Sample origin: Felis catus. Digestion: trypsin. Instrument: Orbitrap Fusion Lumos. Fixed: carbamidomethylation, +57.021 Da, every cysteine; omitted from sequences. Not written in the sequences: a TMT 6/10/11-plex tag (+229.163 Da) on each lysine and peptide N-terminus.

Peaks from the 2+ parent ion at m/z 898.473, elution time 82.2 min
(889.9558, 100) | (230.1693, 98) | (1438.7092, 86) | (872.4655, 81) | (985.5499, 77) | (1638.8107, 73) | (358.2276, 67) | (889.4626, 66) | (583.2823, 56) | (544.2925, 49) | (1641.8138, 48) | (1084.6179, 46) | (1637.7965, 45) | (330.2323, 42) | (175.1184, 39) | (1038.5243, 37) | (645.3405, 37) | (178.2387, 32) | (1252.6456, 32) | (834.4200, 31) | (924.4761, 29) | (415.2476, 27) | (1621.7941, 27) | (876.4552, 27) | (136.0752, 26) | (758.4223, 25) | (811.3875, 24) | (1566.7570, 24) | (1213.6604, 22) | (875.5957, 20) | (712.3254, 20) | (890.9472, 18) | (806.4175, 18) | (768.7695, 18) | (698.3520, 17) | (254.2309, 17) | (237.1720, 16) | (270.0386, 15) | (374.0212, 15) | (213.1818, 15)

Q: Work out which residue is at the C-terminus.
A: Residue: arginine (R).

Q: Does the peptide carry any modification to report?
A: Negative.

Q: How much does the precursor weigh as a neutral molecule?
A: The value is 1794.931 Da, the product of (m/z − 1.00728) and 2.

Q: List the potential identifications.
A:
#1 QGETLNLVETGYSR | confident

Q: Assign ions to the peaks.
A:
175.1184 y1
583.2823 y5
712.3254 y6
811.3875 y7
924.4761 y8
1038.5243 y9
1252.6456 y11
1438.7092 y13
358.2276 b1
415.2476 b2
544.2925 b3
645.3405 b4
758.4223 b5
872.4655 b6
985.5499 b7
1084.6179 b8
1213.6604 b9
330.2323 a1
889.4626 precursor-H2O++
889.9558 precursor-NH3++
136.0752 imm(Y)
230.1693 cleaved tag

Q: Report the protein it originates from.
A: Extracellular matrix protein 1 (ECM1, A0ABI7ZTE5), residues 194 to 207.

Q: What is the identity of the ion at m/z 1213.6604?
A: The peak at m/z 1213.6604 belongs to b9, i.e. the first 9 residues (QGETLNLVE), charge 1+.

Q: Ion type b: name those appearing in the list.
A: b1, b2, b3, b4, b5, b6, b7, b8 and b9.